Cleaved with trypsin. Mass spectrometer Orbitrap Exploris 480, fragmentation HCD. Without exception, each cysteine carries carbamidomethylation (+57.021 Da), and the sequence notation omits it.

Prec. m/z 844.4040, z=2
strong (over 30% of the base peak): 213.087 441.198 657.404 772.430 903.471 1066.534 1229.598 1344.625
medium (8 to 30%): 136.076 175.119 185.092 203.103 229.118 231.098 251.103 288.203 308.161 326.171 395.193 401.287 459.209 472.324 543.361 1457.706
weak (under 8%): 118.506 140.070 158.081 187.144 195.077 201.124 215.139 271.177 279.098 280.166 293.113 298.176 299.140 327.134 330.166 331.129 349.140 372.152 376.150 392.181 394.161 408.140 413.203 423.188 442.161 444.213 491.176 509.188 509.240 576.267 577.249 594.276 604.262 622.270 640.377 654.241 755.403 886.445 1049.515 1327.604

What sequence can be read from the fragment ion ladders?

The precursor's neutral mass is 1686.793 Da, given m/z 844.4040 and charge 2+.

The y series goes from the C-terminus, and its starting value is water plus a proton (19.018):
y1 175.119: +156.101 = R
y2 288.203: +113.084 = L/I
y3 401.287: +113.084 = L/I
y4 472.324: +71.037 = A
y5 543.361: +71.037 = A
y6 657.404: +114.043 = N
y7 772.430: +115.026 = D
y8 903.471: +131.041 = M
y9 1066.534: +163.063 = Y
y10 1229.598: +163.064 = Y
y11 1344.625: +115.027 = D
y12 1457.706: +113.081 = L/I
Step from the last y ion to MH+: 230.09 = a gap that may be E + T, or M + V (this step gives no order)

We read the b series from the N-terminus, starting from a proton (1.007):
b2 231.098: +230.091 = a gap that may be E + T, or M + V (this step gives no order)
b4 459.209: +228.111 = a gap that may be D + L/I, or E + V, or M + P (this step gives no order)
b5 622.270: +163.061 = Y

The steps fix <gap 230.091>LDYYMDNAALLR, where a mass stands for residues that they leave open. Mass does not tell L from I, so L stands for either.

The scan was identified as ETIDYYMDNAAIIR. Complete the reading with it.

230.091 = ET (calculated 230.090)
The peptide's calculated mass is 1686.792 Da.

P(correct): 99%
Annotated peaks: imm(Y) 136.08, y1 175.12, internal-TI-CO 187.14, internal-ID-CO 201.12, a2 203.10, b2-H2O 213.09, internal-TI 215.14, internal-ID 229.12, b2 231.10, internal-DY-CO 251.10, y2-NH3 271.18, internal-DY 279.10, y2 288.20, internal-YY-CO 299.14, b3-H2O 326.17, internal-YY 327.13, internal-TID 330.17, internal-DNAA 372.15, internal-IDY 392.18, y3 401.29, b4-H2O 441.20, internal-DYY 442.16, b4 459.21, y4 472.32, y5 543.36, a5 594.28, b5-H2O 604.26, b5 622.27, y6-NH3 640.38, y6 657.40, y7-NH3 755.40, y7 772.43, y8-NH3 886.45, y8 903.47, y9-NH3 1049.52, y9 1066.53, y10 1229.60, y11-NH3 1327.60, y11 1344.63, y12 1457.71